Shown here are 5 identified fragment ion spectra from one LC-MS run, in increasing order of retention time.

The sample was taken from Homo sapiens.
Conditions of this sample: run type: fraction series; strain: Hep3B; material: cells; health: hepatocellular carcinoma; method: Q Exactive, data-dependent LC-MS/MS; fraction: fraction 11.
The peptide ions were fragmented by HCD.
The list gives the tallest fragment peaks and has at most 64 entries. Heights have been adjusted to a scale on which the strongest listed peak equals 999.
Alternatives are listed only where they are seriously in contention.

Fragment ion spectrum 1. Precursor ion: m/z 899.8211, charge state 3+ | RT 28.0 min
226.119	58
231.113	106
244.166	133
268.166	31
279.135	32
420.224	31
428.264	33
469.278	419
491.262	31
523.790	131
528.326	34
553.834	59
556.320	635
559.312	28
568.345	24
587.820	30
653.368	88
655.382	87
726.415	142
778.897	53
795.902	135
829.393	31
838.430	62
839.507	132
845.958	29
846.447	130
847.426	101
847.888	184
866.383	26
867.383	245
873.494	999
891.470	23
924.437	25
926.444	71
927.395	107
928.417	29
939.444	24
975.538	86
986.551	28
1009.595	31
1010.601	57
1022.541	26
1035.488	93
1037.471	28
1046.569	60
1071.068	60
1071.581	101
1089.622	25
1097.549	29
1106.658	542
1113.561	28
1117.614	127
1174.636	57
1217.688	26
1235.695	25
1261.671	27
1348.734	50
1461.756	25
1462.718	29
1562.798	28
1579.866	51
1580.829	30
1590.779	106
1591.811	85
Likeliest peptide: RATVQPPPQAAGSSNQPGLLASVPQPK as its M+1 isotope
Conf.: 90%
Other possibilities: none
Modifications: none | Bonds covered: 18 of 26 | Precursor neutral mass: 2696.441 Da (M+1 peak)
Identified fragments:
226.119	58	int. QP
231.113	106	?
244.166	133	y2
268.166	31	int. PGL
279.135	32	?
420.224	31	int. QPPP
428.264	33	b4
469.278	419	y4
491.262	31	int. PPPQA
523.790	131	b10(2+)
528.326	34	a5
553.834	59	y11(2+)
556.320	635	b5
559.312	28	b11(2+)
568.345	24	y5
587.820	30	b12(2+)
653.368	88	b6
655.382	87	y6
726.415	142	y7
778.897	53	?
795.902	135	b16(2+)
829.393	31	?
838.430	62	?
839.507	132	y8
845.958	29	?
846.447	130	?
847.426	101	?
847.888	184	?
866.383	26	?
867.383	245	?
873.494	999	?
891.470	23	?
924.437	25	?
926.444	71	?
927.395	107	?
928.417	29	?
939.444	24	?
975.538	86	b9
986.551	28	?
1009.595	31	y10
1010.601	57	y10 iso1
1022.541	26	y21(2+)
1035.488	93	?
1037.471	28	?
1046.569	60	b10
1071.068	60	y22(2+)
1071.581	101	?
1089.622	25	y11-17
1097.549	29	?
1106.658	542	y11
1113.561	28	?
1117.614	127	b11
1174.636	57	b12
1217.688	26	y12-17
1235.695	25	?
1261.671	27	b13
1348.734	50	y13
1461.756	25	?
1462.718	29	b15
1562.798	28	y16-17
1579.866	51	y16
1580.829	30	?
1590.779	106	b16
1591.811	85	?

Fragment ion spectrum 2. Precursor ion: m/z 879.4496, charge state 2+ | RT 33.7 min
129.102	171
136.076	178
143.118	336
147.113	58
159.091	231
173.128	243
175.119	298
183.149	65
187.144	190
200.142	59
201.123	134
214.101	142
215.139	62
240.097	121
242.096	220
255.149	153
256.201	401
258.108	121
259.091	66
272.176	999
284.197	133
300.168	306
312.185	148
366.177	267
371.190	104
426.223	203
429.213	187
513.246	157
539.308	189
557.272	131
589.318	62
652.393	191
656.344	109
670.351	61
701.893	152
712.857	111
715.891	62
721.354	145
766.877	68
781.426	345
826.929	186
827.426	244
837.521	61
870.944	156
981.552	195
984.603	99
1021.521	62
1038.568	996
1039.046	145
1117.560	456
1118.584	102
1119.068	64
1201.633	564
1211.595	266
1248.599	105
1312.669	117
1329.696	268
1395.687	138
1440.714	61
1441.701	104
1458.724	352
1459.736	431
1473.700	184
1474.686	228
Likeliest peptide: WIEQYGTVEILNHR
Conf.: 99%
Other possibilities: none
Modifications: none | Mass error: -2.9 ppm | Bonds covered: 10 of 13 | Precursor neutral mass: 1756.885 Da
Identified fragments:
129.102	171	?
136.076	178	Imm-Y
143.118	336	?
147.113	58	?
159.091	231	Imm-W
173.128	243	int. TV-28
175.119	298	y1
183.149	65	?
187.144	190	?
200.142	59	?
201.123	134	int. TV
214.101	142	?
215.139	62	?
240.097	121	int. EQ-18
242.096	220	?
255.149	153	?
256.201	401	?
258.108	121	int. EQ
259.091	66	?
272.176	999	a2
284.197	133	?
300.168	306	b2
312.185	148	?
366.177	267	?
371.190	104	int. IEQ
426.223	203	y3
429.213	187	b3
513.246	157	?
539.308	189	y4
557.272	131	b4
589.318	62	?
652.393	191	y5
656.344	109	y11-18(2+)
670.351	61	?
701.893	152	?
712.857	111	?
715.891	62	?
721.354	145	y12-17(2+)
766.877	68	?
781.426	345	y6
826.929	186	?
827.426	244	?
837.521	61	?
870.944	156	precursor-17(2+)
981.552	195	y8
984.603	99	?
1021.521	62	?
1038.568	996	y9
1039.046	145	?
1117.560	456	?
1118.584	102	?
1119.068	64	?
1201.633	564	y10
1211.595	266	?
1248.599	105	?
1312.669	117	y11-17
1329.696	268	y11
1395.687	138	?
1440.714	61	y12-18
1441.701	104	y12-17
1458.724	352	y12
1459.736	431	y12 iso1
1473.700	184	?
1474.686	228	?

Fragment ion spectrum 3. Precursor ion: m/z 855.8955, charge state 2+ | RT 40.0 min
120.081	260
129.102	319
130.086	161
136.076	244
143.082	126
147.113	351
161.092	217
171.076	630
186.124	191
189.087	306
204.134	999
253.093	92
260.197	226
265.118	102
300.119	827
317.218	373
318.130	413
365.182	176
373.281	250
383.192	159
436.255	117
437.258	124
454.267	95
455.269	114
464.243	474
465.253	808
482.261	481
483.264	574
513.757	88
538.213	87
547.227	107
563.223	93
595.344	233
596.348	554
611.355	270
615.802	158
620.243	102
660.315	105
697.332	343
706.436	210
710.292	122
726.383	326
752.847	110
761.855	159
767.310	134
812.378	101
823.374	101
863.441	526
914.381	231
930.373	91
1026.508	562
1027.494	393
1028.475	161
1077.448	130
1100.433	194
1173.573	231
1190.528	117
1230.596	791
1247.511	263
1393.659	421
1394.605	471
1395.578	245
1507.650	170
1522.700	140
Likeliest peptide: STEYGFYHDFFLGK
Conf.: 99%
Other possibilities: none
Modifications: none | Mass error: +2.3 ppm | Bonds covered: 13 of 13 | Precursor neutral mass: 1709.776 Da
Identified fragments:
120.081	260	Imm-F
129.102	319	y1-18
130.086	161	y1-17
136.076	244	Imm-Y
143.082	126	?
147.113	351	y1
161.092	217	a2
171.076	630	b2-18
186.124	191	y2-18
189.087	306	b2
204.134	999	y2
253.093	92	int. HD
260.197	226	?
265.118	102	?
300.119	827	b3-18
317.218	373	y3
318.130	413	b3
365.182	176	?
373.281	250	?
383.192	159	?
436.255	117	?
437.258	124	?
454.267	95	?
455.269	114	?
464.243	474	?
465.253	808	int. FFLG
482.261	481	?
483.264	574	?
513.757	88	y8(2+)
538.213	87	b5
547.227	107	int. HDFF
563.223	93	int. FYHD
595.344	233	?
596.348	554	?
611.355	270	y5
615.802	158	y10(2+)
620.243	102	?
660.315	105	?
697.332	343	y11(2+)
706.436	210	?
710.292	122	?
726.383	326	y6
752.847	110	y12-18(2+)
761.855	159	y12(2+)
767.310	134	?
812.378	101	y13(2+)
823.374	101	?
863.441	526	y7
914.381	231	?
930.373	91	?
1026.508	562	y8
1027.494	393	?
1028.475	161	?
1077.448	130	?
1100.433	194	b9
1173.573	231	y9
1190.528	117	?
1230.596	791	y10
1247.511	263	b10
1393.659	421	y11
1394.605	471	?
1395.578	245	?
1507.650	170	b12
1522.700	140	y12

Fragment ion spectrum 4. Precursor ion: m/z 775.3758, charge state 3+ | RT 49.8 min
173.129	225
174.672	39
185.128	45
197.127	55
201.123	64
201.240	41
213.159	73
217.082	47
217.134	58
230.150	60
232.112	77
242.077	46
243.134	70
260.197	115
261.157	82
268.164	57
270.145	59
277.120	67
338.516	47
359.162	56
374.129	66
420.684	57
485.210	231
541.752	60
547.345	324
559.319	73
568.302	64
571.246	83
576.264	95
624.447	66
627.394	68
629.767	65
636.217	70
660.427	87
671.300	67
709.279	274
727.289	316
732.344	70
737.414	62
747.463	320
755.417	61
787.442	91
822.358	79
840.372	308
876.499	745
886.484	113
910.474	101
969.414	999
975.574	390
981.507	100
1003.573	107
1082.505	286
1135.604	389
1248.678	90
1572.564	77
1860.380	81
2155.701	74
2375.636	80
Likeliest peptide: [Carbamyl]-M[Oxidation]EPQDSSLEIC[Carbamidomethyl]VESLSSLLK
Conf.: 90%
Other possibilities: none
Modifications: carbamylation on the N-terminus, oxidation on M1 and carbamidomethylation on C11 | Mass error: +5.7 ppm | Bonds covered: 8 of 19 | Precursor neutral mass: 2323.106 Da
Identified fragments:
173.129	225	?
174.672	39	?
185.128	45	?
197.127	55	?
201.123	64	?
201.240	41	?
213.159	73	?
217.082	47	?
217.134	58	?
230.150	60	?
232.112	77	?
242.077	46	?
243.134	70	?
260.197	115	y2
261.157	82	?
268.164	57	?
270.145	59	?
277.120	67	?
338.516	47	?
359.162	56	?
374.129	66	?
420.684	57	?
485.210	231	?
541.752	60	?
547.345	324	y5
559.319	73	?
568.302	64	y10(2+)
571.246	83	?
576.264	95	?
624.447	66	?
627.394	68	?
629.767	65	?
636.217	70	?
660.427	87	y6
671.300	67	?
709.279	274	?
727.289	316	?
732.344	70	?
737.414	62	?
747.463	320	y7
755.417	61	?
787.442	91	?
822.358	79	?
840.372	308	?
876.499	745	y8
886.484	113	?
910.474	101	?
969.414	999	?
975.574	390	y9
981.507	100	?
1003.573	107	?
1082.505	286	?
1135.604	389	y10
1248.678	90	y11
1572.564	77	?
1860.380	81	?
2155.701	74	?
2375.636	80	?

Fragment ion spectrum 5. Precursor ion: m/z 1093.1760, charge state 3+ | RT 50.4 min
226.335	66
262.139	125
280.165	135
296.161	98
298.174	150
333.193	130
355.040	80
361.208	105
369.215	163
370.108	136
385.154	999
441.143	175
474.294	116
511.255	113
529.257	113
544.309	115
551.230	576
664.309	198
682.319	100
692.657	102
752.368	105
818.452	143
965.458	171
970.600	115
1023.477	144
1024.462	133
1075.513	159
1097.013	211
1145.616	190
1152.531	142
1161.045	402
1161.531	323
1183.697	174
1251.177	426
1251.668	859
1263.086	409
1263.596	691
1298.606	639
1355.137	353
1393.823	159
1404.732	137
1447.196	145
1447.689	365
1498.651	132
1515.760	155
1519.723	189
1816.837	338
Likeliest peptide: [Gln->pyro-Glu]-QIC[Carbamidomethyl]PSLAGFQFTQWDSETHNESVSALVDK
Conf.: 90%
Other possibilities: none
Modifications: cyclisation to pyroglutamate on the N-terminus and carbamidomethylation on C3 | Mass error: +0.9 ppm | Bonds covered: 12 of 28 | Precursor neutral mass: 3276.506 Da
Identified fragments:
226.335	66	?
262.139	125	y2
280.165	135	int. PSL-18
296.161	98	?
298.174	150	int. PSL
333.193	130	?
355.040	80	?
361.208	105	y3
369.215	163	int. PSLA
370.108	136	?
385.154	999	b3
441.143	175	?
474.294	116	y4
511.255	113	?
529.257	113	?
544.309	115	?
551.230	576	b5-18
664.309	198	b6-18
682.319	100	b6
692.657	102	?
752.368	105	?
818.452	143	y8
965.458	171	?
970.600	115	?
1023.477	144	y18(2+)
1024.462	133	?
1075.513	159	?
1097.013	211	y19(2+)
1145.616	190	?
1152.531	142	y20-17(2+)
1161.045	402	y20(2+)
1161.531	323	?
1183.697	174	?
1251.177	426	?
1251.668	859	?
1263.086	409	y22(2+)
1263.596	691	y22(2+) iso1
1298.606	639	y23(2+)
1355.137	353	y24(2+)
1393.823	159	?
1404.732	137	?
1447.196	145	y26(2+)
1447.689	365	y26(2+) iso1
1498.651	132	?
1515.760	155	?
1519.723	189	?
1816.837	338	y16